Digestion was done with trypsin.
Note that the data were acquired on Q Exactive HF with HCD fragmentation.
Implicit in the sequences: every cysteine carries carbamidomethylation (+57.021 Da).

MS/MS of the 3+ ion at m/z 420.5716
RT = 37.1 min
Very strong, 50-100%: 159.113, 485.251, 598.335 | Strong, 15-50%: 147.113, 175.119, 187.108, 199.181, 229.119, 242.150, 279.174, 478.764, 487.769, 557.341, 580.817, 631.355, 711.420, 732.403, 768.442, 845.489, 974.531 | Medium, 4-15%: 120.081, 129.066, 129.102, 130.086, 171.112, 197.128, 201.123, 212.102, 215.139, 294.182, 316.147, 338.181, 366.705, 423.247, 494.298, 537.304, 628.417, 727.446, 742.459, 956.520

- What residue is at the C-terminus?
  Lysine [K].

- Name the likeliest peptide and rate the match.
  VSVELTHSLFK, 0.99

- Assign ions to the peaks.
  a2	159.11
b2	187.11
y8	974.53
y7	845.49
y6	732.40
y8-H2O 2+	478.76
y10 2+	580.82
y8 2+	487.77
y1	147.11
y5	631.36
internal VE	229.12
y9 2+	537.30
internal SL	201.12
y4	494.30
y2	294.18
y1-NH3	130.09
y1-H2O	129.10
imm(F)	120.08
y8-H2O	956.52
internal LT	215.14
y7 2+	423.25
internal LT-H2O	197.13
y6 2+	366.71
Further peaks fit a co-eluting peptide: AGLIFYR, 2+, precursor 420.24. Ions: b2 129.07, y1 175.12, b3 242.15, y2 338.18, y3 485.25, y4 598.34, y5 711.42, y6 768.44